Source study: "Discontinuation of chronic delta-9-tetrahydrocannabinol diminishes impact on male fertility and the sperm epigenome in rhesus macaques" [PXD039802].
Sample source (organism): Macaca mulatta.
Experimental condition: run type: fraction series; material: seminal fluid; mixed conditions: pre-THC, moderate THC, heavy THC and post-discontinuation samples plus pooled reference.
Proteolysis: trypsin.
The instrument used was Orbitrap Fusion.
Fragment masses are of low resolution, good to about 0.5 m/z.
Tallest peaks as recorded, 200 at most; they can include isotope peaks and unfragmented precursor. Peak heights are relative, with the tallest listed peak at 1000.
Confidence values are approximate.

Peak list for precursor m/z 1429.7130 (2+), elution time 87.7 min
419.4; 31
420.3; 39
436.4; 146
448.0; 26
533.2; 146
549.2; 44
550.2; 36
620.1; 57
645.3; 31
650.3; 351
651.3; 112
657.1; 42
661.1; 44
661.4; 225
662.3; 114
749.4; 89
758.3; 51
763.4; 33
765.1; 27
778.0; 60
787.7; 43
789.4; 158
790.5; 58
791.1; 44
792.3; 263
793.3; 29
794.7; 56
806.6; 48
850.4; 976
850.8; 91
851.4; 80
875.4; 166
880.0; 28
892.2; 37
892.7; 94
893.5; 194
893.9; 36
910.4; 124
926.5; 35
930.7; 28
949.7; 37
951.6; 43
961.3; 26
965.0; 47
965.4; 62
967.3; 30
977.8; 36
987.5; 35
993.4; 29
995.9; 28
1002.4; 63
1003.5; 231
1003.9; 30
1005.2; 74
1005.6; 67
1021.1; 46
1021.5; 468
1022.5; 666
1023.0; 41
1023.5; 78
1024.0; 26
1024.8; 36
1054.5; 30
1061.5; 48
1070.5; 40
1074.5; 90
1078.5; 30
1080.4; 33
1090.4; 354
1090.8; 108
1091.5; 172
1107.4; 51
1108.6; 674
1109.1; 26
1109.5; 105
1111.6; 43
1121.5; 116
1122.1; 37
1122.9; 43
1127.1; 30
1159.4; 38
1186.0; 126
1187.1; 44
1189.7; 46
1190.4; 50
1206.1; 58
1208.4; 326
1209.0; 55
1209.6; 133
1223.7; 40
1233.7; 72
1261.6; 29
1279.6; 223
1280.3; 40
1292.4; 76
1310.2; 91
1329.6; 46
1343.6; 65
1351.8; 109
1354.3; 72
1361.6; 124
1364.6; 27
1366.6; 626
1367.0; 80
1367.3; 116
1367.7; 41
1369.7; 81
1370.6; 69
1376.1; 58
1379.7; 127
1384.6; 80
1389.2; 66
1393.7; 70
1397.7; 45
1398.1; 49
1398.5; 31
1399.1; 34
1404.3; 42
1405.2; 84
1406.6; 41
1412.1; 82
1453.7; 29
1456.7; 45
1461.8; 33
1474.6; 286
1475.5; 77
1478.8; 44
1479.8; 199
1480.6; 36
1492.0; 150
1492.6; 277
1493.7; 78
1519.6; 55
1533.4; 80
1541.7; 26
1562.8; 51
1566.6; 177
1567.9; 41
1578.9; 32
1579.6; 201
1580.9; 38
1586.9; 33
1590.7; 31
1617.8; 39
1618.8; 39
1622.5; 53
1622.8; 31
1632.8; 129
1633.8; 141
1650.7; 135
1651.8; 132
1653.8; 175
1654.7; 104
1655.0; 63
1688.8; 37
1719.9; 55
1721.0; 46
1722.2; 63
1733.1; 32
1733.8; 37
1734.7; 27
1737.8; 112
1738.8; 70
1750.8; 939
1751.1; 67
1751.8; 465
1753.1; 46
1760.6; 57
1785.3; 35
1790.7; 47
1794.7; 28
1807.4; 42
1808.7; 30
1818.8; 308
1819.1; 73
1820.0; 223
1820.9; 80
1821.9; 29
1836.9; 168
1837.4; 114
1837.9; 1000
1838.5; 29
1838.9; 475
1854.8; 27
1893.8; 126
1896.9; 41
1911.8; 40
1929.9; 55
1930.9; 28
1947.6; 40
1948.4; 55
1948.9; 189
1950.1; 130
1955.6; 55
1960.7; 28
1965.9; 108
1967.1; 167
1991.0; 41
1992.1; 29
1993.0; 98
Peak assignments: y4 at 549.2, y5 +T at 650.3, y6 +V at 749.4, y7 +T at 850.4, y8 +D at 965.4, y9 +G at 1022.5, y10 +V at 1121.5, y11 +S at 1208.4, y12 +A at 1279.6, y13 +S at 1366.6, y14 +L at 1479.8, y15 +S at 1566.6, y16 +S at 1653.8, y17 +P at 1750.8, y18 +S at 1837.9, y19 +Q at 1965.9, b2 +(tmtpro)-DI at 533.2, b3 +Q at 661.4, b4 +M at 792.3, b5 +T at 893.5, b6 +Q at 1021.5, b7 +S at 1108.6, b10 +PSS at 1379.7, b11 +L at 1492.6, b13 +SA at 1650.7, b14 +S at 1737.8, b15 +V at 1836.9, b16 +G at 1893.8, y12-H2O at 1261.6, y14-H2O at 1461.8, y19-NH3 at 1948.9, b5-H2O at 875.4, b6-H2O at 1003.5, b10-H2O at 1361.6, b12-NH3 at 1562.8, b13-H2O at 1632.8, b13-NH3 at 1633.8, b14-H2O at 1719.9, b15-H2O at 1818.8, b17-H2O at 1991.0, b7-H2O or y21-H2O++ at 1090.4, y5 isotope at 651.3, b3 isotope at 662.3, b4 isotope at 793.3, b11 isotope at 1493.7, b13 isotope at 1651.8, y16 isotope at 1654.7, b14-H2O isotope at 1721.0, b14 isotope at 1738.8, b17-H2O isotope at 1992.1
Possible peptides:
1. (tmtpro)-DIQMTQSPSSLSASVGDTVTITC(cam)R: 99%
Mods: a TMTpro tag on the N-terminus and carbamidomethylation on C23 | Precursor mass error: -0.3 ppm | Backbone bonds with an ion: 19 of 23 | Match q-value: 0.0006 | Neutral mass: 2857.411 Da | Order not fixed by the main ion series: D1-I2, I21-R24